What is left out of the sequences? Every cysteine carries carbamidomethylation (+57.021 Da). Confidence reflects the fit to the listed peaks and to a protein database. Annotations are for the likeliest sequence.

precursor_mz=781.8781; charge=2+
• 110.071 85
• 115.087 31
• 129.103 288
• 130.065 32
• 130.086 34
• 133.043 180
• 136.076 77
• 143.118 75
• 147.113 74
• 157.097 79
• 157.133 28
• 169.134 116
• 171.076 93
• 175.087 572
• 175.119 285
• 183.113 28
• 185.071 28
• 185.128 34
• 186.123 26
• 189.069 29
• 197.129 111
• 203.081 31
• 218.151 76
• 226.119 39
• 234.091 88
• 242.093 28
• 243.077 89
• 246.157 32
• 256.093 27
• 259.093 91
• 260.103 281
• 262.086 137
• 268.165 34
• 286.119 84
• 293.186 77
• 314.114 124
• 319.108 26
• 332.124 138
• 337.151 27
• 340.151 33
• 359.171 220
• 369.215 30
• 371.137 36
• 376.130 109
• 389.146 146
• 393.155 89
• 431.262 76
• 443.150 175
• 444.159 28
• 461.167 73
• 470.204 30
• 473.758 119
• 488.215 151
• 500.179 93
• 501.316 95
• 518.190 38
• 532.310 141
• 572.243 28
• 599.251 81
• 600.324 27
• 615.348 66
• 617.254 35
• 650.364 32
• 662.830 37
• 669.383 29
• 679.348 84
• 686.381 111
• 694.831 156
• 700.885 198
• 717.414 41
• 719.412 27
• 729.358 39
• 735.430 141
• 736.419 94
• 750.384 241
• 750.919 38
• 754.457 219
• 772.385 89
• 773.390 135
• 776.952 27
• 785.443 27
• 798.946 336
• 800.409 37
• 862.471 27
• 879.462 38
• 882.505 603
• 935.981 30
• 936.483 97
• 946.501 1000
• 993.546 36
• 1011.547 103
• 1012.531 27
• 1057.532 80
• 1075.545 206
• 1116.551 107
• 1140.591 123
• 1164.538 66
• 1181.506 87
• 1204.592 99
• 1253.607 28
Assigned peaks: y1 (147.11), y2 (218.15), y5 (431.26), y6 (532.31), y7 (679.35), y8 (750.38), y10 (946.50), y10²⁺ (473.76), y11 (1075.55), y12 (1204.59), b2 (157.10), b3 (359.17), b4 (488.22), b5 (617.25), y1-NH3 (130.09), y7-CH4SO (615.35), y8-CH4SO (686.38), y10-CH4SO (882.51), y11-CH4SO (1011.55), y11-H2O (1057.53), y12-CH4SO (1140.59), y13-H2O²⁺ (694.83), b4-H2O (470.20), b5-H2O (599.25), a2 (129.10), int(PVA) (268.17), int(GW(+15.99)E-H2O) (371.14), int(GW(+15.99)E) (389.15), int(W(+15.99)EE) (461.17), int(GW(+15.99)EE) (518.19)
Likeliest peptide: VGW(+15.99)EEPVAM(+15.99)TGGVAK
ID confidence: strong, 90%
Other possibilities: nothing close
Chemical formula: C68H107N17O23S
Calculated monoisotopic mass: 1561.7446 Da
Error: -1.9 ppm
Share of listed intensity explained: 44%
Backbone bonds with an ion: 10 of 14
Order not fixed by the main ion series: V1-G2, P6-V7, G11-V13

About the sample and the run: The material is from Moorella thermoacetica ATCC 39073. The sample: strain: ATCC 39073; material: spores; treatment: sporulation at 55 °C; medium: meat liver agar; extract: total spore protein extract. The peptides result from digestion with trypsin. The instrument was Exactive Plus, and the fragmentation method was HCD.